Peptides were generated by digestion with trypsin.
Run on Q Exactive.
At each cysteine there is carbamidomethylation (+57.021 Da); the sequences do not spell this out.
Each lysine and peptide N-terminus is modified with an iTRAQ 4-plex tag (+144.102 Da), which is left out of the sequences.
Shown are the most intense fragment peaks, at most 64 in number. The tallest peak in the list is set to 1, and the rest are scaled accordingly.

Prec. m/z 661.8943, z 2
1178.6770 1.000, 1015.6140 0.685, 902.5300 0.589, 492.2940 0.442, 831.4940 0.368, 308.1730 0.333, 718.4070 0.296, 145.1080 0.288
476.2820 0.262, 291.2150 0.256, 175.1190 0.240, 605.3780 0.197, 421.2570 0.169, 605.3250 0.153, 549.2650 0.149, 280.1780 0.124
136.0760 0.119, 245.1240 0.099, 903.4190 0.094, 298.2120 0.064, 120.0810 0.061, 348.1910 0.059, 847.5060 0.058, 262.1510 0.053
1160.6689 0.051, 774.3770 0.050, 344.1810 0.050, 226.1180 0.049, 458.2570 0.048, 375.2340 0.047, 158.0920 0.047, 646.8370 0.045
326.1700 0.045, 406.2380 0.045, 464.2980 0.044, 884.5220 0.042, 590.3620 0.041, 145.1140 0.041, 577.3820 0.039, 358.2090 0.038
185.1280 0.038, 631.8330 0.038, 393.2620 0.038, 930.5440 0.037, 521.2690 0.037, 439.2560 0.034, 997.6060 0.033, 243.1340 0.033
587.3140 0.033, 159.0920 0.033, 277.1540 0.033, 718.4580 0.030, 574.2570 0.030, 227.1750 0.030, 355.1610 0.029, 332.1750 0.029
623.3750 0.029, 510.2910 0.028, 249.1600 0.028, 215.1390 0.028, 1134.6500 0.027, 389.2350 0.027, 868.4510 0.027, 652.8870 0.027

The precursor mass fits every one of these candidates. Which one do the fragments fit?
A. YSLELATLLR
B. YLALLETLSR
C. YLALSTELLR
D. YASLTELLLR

Answer: B

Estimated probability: 99%
Peak identities: imm(Y) (136.0760) | intact tag (145.1080) | y1-NH3 (158.0920) | y1 (175.1190) | LA internal (185.1280) | TL internal (215.1390) | LL internal (227.1750) | LE internal (243.1340) | y2-NH3 (245.1240) | y2 (262.1510) | a1 (280.1780) | LAL internal (298.2120) | b1 (308.1730) | LET-H2O internal (326.1700) | LET internal (344.1810) | y3-NH3 (358.2090) | y3 (375.2340) | a2 (393.2620) | b2 (421.2570) | a3 (464.2980) | y4 (476.2820) | b3 (492.2940) | a4 (577.3820) | y5-H2O (587.3140) | y5 (605.3250) | b4 (605.3780) | p-H2O^2 (652.8870) | y6 (718.4070) | b5 (718.4580) | y7 (831.4940) | b6 (847.5060) | y8-H2O (884.5220) | y8 (902.5300) | b7-H2O (930.5440) | y9-H2O (997.6060) | y9 (1015.6140)